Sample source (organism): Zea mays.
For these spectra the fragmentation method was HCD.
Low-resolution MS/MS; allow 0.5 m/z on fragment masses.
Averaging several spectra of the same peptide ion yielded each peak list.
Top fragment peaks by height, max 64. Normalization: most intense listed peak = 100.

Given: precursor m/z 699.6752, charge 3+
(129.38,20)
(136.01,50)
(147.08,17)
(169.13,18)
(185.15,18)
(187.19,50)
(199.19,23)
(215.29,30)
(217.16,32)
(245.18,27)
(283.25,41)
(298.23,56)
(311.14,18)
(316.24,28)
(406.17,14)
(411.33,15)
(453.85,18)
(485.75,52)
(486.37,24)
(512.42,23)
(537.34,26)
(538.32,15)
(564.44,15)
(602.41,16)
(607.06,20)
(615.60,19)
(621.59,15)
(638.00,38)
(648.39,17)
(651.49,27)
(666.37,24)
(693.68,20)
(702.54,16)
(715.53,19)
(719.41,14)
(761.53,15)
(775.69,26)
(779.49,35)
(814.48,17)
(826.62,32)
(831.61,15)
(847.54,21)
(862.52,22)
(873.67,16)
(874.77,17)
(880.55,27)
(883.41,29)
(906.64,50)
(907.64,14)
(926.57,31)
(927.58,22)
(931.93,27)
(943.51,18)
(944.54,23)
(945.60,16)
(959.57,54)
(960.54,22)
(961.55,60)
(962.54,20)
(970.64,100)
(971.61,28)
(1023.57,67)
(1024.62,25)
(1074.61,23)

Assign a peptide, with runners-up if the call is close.
FYISHAQNLPFIENM(+15.99)EK
Reliability: 99%

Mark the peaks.
136.01 (immonium Y), 147.08 (y1), 283.25 (a2), 311.14 (b2), 512.42 (y8++), 537.34 (y4), 648.39 (b5), 666.37 (y5), 719.41 (b6), 779.49 (y6), 847.54 (b7), 926.57 (y7), 927.58 (y7 13C), 943.51 (b8-H2O), 961.55 (b8), 962.54 (b8 13C), 1023.57 (y8), 1024.62 (y8 13C), 1074.61 (b9)

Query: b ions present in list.
b2, b5, b6, b7, b8 and b9.

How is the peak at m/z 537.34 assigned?
Assignment for m/z 537.34: y4, i.e. the last 4 residues (NMEK), charge 1+.

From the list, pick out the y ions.
y1, y4, y5, y6, y7 and y8.